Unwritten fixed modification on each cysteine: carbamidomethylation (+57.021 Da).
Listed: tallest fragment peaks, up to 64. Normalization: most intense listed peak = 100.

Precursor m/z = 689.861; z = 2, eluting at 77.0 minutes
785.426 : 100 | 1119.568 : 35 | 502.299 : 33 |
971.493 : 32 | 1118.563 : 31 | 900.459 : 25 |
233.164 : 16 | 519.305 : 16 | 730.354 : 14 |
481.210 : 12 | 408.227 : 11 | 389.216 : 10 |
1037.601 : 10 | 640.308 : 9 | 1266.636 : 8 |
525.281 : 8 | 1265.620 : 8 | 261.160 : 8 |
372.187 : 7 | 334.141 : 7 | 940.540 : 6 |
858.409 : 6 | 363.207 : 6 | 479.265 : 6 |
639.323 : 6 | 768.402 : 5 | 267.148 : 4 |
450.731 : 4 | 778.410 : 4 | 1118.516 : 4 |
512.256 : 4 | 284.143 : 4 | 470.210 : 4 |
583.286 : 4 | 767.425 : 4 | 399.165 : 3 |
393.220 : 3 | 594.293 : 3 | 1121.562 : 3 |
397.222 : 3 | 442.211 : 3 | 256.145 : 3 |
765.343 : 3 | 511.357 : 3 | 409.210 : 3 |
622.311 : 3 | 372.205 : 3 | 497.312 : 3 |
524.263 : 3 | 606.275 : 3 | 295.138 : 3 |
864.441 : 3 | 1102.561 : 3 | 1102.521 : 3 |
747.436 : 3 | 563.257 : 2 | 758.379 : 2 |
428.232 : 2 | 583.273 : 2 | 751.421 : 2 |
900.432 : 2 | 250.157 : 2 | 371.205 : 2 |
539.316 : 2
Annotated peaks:
389.216: y3+ +QNK
502.299: y4+ +L
785.426: y6+ +PW
393.220: y6++
900.459: y7+ +D
450.731: y7++
971.493: y8+ +A
1265.620: y10+ +FF
261.160: b2+ +IF
408.227: b3+ +F
479.265: b4+ +A
594.293: b5+ +D
1118.563: b9+
371.205: y3-H2O+
372.187: y3-NH3+
768.402: y6-NH3+
233.164: a2+
334.141: internal FAD
397.222: internal PWL
399.165: internal DPW
428.232: internal WLQ
481.210: internal FFAD
525.281: internal PWLQ
639.323: internal PWLQN
1119.568: b9+ isotope
Proposed peptides:
#1 IFFADPWLQNK (prob. 0.99)
Matched intensity: 69%
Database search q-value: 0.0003
Measured neutral mass: 1377.707 Da
Residues whose order the peaks leave open: P6-W7, N10-K11

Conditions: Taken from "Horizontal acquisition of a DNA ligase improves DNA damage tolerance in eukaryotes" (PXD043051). The analysed material came from Adineta vaga. Recorded for this sample: material: whole animal soluble protein extract. The peptides come from proteins digested with trypsin. What were the spectra measured on? timsTOF Pro.